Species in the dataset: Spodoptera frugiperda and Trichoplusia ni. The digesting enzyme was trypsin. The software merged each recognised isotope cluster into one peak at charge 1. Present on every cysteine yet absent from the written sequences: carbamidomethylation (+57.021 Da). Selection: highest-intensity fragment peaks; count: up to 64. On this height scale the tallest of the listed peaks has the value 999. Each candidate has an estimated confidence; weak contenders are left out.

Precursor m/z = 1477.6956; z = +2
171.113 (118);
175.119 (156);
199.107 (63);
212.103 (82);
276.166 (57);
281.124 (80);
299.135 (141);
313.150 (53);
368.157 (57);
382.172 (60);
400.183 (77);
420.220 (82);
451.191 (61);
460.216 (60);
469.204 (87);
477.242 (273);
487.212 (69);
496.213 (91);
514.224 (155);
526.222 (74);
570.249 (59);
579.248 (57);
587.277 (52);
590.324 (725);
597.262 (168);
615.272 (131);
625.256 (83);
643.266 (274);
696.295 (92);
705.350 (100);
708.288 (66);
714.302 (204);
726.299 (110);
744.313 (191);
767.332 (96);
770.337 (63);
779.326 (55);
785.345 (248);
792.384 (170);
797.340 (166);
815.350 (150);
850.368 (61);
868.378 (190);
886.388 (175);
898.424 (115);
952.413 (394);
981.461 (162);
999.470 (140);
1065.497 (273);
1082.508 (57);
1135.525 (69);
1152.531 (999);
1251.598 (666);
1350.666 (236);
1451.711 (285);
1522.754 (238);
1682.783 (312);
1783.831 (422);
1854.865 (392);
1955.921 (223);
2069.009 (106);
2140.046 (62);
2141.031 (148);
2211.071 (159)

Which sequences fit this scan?
TPGGSSGAEAALTATCATVVSLCSDLGGSTR, 0.99

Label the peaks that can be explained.
1152.531 (y11), 590.324 (y6), 1251.598 (y12), 1783.831 (y17), 952.413 (y9), 1854.865 (y18), 1682.783 (y16), 1451.711 (y14), 1065.497 (y10), 477.242 (y5), 1522.754 (y15), 1350.666 (y13), 1955.921 (y19), 744.313 (b9), 868.378 (b11-H2O), 886.388 (b11), 792.384 (y8), 597.262 (b8-H2O), 797.340 (b10-H2O), 981.461 (b12-H2O), 2211.071 (y22), 175.119 (y1), 815.350 (b10), 299.135 (int PGGS), 999.470 (b12), 615.272 (b8), 171.113 (a2), 726.299 (b9-H2O), 2069.009 (y20), 705.350 (y7), 469.204 (b6-H2O), 212.103 (int PGG), 420.220 (y4), 400.183 (b5), 526.222 (b7-H2O), 487.212 (b6), 199.107 (b2), 2140.046 (y21), 460.216 (y5-NH3), 382.172 (b5-H2O), 1082.508 (b13-H2O), 276.166 (y2), 313.150 (b4), 587.277 (a8)

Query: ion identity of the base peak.
The annotation at m/z 1152.531 is y11, which stands for the last 11 residues (SLCSDLGGSTR), charge 1+.

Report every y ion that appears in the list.
y1, y2, y4, y5, y6, y7, y8, y9, y10, y11, y12, y13, y14, y15, y16, y17, y18, y19, y20, y21 and y22.